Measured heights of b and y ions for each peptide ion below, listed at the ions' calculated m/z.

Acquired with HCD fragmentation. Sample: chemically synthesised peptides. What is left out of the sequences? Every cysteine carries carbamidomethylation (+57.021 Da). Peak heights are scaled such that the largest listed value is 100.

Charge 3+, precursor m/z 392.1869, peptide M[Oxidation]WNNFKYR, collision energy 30
175.119 (100) [y(1)] | 307.176 (11) [y(4)^2+] | 338.182 (99) [y(2)] | 364.198 (10) [y(5)^2+] | 421.219 (34) [y(6)^2+] | 466.277 (44) [y(3)] | 514.259 (6) [y(7)^2+] | 613.346 (25) [y(4)] |
727.389 (24) [y(5)] | 841.432 (20) [y(6)]

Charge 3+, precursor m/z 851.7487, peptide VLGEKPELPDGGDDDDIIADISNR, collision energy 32
175.119 (12) [y(1)] | 213.160 (22) [b(2)] | 270.181 (6) [b(3)] | 289.162 (5) [y(2)] | 376.194 (24) [y(3)] | 399.224 (10) [b(4)] | 489.278 (54) [y(4)] | 527.319 (5) [b(5)] |
604.305 (40) [y(5)] | 675.342 (100) [y(6)] | 753.414 (7) [b(7)] | 788.426 (98) [y(7)] | 826.868 (7) [b(16)^2+] | 844.374 (14) [y(16)^2+] | 866.498 (37) [b(8)] | 901.510 (20) [y(8)] |
1013.964 (3) [y(19)^2+] | 1016.537 (14) [y(9)] | 1078.011 (2) [y(20)^2+] | 1078.578 (7) [b(10)] | 1131.564 (5) [y(10)] | 1135.599 (2) [b(11)] | 1171.043 (4) [y(22)^2+] | 1192.621 (2) [b(12)] |
1246.591 (7) [y(11)] | 1361.618 (2) [y(12)] | 1475.661 (4) [y(14)] | 1590.688 (4) [y(15)] | 1652.729 (6) [b(16)] | 1687.741 (4) [y(16)]

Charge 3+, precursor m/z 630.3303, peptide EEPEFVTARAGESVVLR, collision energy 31
175.119 (5) [y(1)] | 259.092 (8) [b(2)] | 387.271 (1) [y(3)] | 486.340 (1) [y(4)] | 493.791 (1) [y(9)^2+] | 529.309 (7) [y(10)^2+] | 573.372 (4) [y(5)] | 579.833 (41) [y(11)^2+] |
629.367 (42) [y(12)^2+] | 702.902 (87) [y(13)^2+] | 759.436 (3) [y(7)] | 767.423 (46) [y(14)^2+] | 815.949 (100) [y(15)^2+] | 830.473 (3) [y(8)] | 880.471 (1) [y(16)^2+]

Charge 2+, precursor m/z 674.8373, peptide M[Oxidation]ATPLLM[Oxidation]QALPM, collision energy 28
150.058 (11) [y(1)] | 219.080 (8) [b(2)] | 247.111 (100) [y(2)] | 320.127 (7) [b(3)] | 360.195 (6) [y(3)] | 530.264 (4) [b(5)] | 643.348 (9) [b(6)] | 989.479 (8) [b(9)] |
1102.563 (15) [b(10)]

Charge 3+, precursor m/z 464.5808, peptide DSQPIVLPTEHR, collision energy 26
175.119 (6) [y(1)] | 203.066 (10) [b(2)] | 271.638 (1) [y(4)^2+] | 312.178 (11) [y(2)] | 320.164 (29) [y(5)^2+] | 331.125 (6) [b(3)] | 376.706 (10) [y(6)^2+] | 426.240 (5) [y(7)^2+] |
428.178 (1) [b(4)] | 441.220 (4) [y(3)] | 482.782 (4) [y(8)^2+] | 531.309 (48) [y(9)^2+] | 541.262 (4) [b(5)] | 542.268 (9) [y(4)] | 639.321 (100) [y(5)] | 640.330 (34) [b(6)] |
752.405 (29) [y(6)] | 753.414 (10) [b(7)] | 851.473 (40) [y(7)] | 964.557 (4) [y(8)]

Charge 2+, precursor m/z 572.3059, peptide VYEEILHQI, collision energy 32
132.102 (34) [y(1)] | 260.160 (19) [y(2)] | 263.139 (70) [b(2)] | 392.182 (20) [b(3)] | 397.219 (100) [y(3)] | 510.303 (36) [y(4)] | 623.388 (20) [y(5)] | 752.430 (54) [y(6)] |
881.473 (89) [y(7)] | 1044.536 (36) [y(8)]

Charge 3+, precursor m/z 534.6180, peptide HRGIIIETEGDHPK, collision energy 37
147.113 (26) [y(1)] | 232.640 (7) [b(4)^2+] | 244.166 (32) [y(2)] | 289.182 (37) [b(5)^2+] | 345.724 (7) [b(6)^2+] | 381.224 (8) [y(3)] | 410.245 (7) [b(7)^2+] | 464.273 (41) [b(4)] |
553.273 (24) [y(5)] | 577.357 (100) [b(5)] | 682.315 (14) [y(6)] | 690.441 (22) [b(6)] | 783.363 (34) [y(7)] | 819.484 (6) [b(7)] | 912.406 (20) [y(8)] | 1221.622 (5) [b(11)]

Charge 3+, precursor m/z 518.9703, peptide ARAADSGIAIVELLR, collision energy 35
175.119 (14) [y(1)] | 228.146 (1) [b(2)] | 286.643 (1) [b(6)^2+] | 288.203 (8) [y(2)] | 299.183 (1) [b(3)] | 315.154 (3) [b(7)^2+] | 315.203 (5) [y(5)^2+] | 370.220 (1) [b(4)] |
371.696 (7) [b(8)^2+] | 371.745 (2) [y(6)^2+] | 401.287 (25) [y(3)] | 407.214 (8) [b(9)^2+] | 463.756 (1) [b(10)^2+] | 485.247 (10) [b(5)] | 530.330 (63) [y(4)] | 572.279 (3) [b(6)] |
629.300 (87) [b(7)] | 629.398 (100) [y(5)] | 742.384 (34) [b(8)] | 742.482 (30) [y(6)] | 813.421 (42) [b(9)] | 926.505 (10) [b(10)] | 1025.574 (1) [b(11)] | 1154.616 (1) [b(12)]

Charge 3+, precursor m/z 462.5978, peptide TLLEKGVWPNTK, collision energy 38
147.113 (10) [y(1)] | 215.139 (39) [b(2)] | 248.160 (20) [y(2)] | 323.171 (1) [y(5)^2+] | 328.223 (2) [b(3)] | 362.203 (13) [y(3)] | 371.229 (2) [b(7)^2+] | 459.256 (100) [y(4)] |
465.264 (14) [y(8)^2+] | 529.785 (1) [y(9)^2+] | 586.327 (3) [y(10)^2+] | 642.382 (2) [b(6)] | 645.336 (28) [y(5)] | 741.451 (2) [b(7)] | 744.404 (4) [y(6)] | 801.425 (29) [y(7)] |
929.520 (11) [y(8)] | 1058.563 (3) [y(9)]

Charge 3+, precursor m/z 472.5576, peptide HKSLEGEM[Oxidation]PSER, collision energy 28
175.119 (6) [y(1)] | 244.627 (17) [y(4)^2+] | 266.161 (4) [b(2)] | 298.164 (2) [b(5)^2+] | 304.162 (1) [y(2)] | 318.145 (15) [y(5)^2+] | 326.674 (1) [b(6)^2+] | 353.193 (1) [b(3)] |
391.194 (19) [y(3)] | 391.196 (19) [b(7)^2+] | 411.177 (1) [y(7)^2+] | 464.713 (27) [b(8)^2+] | 466.277 (2) [b(4)] | 475.698 (1) [y(8)^2+] | 488.246 (100) [y(4)] | 595.320 (7) [b(5)] |
621.277 (1) [b(11)^2+] | 635.282 (12) [y(5)] | 639.803 (1) [y(11)^2+] | 652.341 (3) [b(6)] | 781.384 (11) [b(7)] | 821.346 (3) [y(7)] | 928.419 (4) [b(8)] | 950.388 (1) [y(8)]

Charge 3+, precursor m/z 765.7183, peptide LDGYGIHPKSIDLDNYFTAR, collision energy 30
175.119 (21) [y(1)] | 229.118 (79) [b(2)] | 286.140 (44) [b(3)] | 347.204 (16) [y(3)] | 494.272 (68) [y(4)] | 506.225 (15) [b(5)] | 591.319 (14) [b(11)^2+] | 619.309 (7) [b(6)] |
648.833 (24) [b(12)^2+] | 657.336 (40) [y(5)] | 705.375 (17) [b(13)^2+] | 721.867 (15) [y(12)^2+] | 756.367 (38) [b(7)] | 762.888 (17) [b(14)^2+] | 770.394 (75) [y(13)^2+] | 771.378 (95) [y(6)] |
838.923 (59) [y(14)^2+] | 886.405 (69) [y(7)] | 923.976 (62) [y(16)^2+] | 999.489 (44) [y(8)] | 1005.508 (17) [y(17)^2+] | 1025.500 (12) [b(18)^2+] | 1034.018 (100) [y(18)^2+] | 1068.547 (12) [b(10)] |
1091.532 (87) [y(19)^2+] | 1114.516 (48) [y(9)] | 1296.658 (15) [b(12)] | 1314.632 (16) [y(11)] | 1539.780 (36) [y(13)]